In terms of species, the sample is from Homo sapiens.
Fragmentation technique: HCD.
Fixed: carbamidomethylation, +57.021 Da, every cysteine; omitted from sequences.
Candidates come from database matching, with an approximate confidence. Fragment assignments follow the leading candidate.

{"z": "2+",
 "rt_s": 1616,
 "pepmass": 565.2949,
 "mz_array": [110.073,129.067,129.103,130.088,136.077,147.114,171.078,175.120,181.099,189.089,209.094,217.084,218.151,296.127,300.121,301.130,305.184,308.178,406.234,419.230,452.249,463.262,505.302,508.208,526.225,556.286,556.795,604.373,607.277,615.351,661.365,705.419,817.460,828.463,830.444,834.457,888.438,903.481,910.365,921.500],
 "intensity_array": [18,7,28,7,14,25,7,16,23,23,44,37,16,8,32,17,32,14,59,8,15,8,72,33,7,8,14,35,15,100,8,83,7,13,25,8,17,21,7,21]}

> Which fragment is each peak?
147.11 is y1 +K, 218.15 is y2 +A, 305.18 is y3 +S, 406.23 is y4 +T, 505.30 is y5 +V, 604.37 is y6 +V, 705.42 is y7 +T, 834.46 is y8 +E, 921.50 is y9 +S, 209.09 is b2 +[-17.0265]-QP, 296.13 is b3 +S, 526.23 is b5 +ET, 129.10 is y1-H2O, 130.09 is y1-NH3, 903.48 is y9-H2O, 452.25 is y9-H2O(2+), 508.21 is b5-H2O, 607.28 is b6-H2O, 181.10 is a2, 556.29 is precursor-H2O(2+), 171.08 is int TS-H2O, 189.09 is int TS, 217.08 is int SE

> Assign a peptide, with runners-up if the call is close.
[-17.0265]-QPSETVVTSAK (prob. 0.99)

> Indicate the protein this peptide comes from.
Perilipin-5 (PLIN5, Q00G26), residues 109 to 119.

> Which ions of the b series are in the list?
b2, b3 and b5.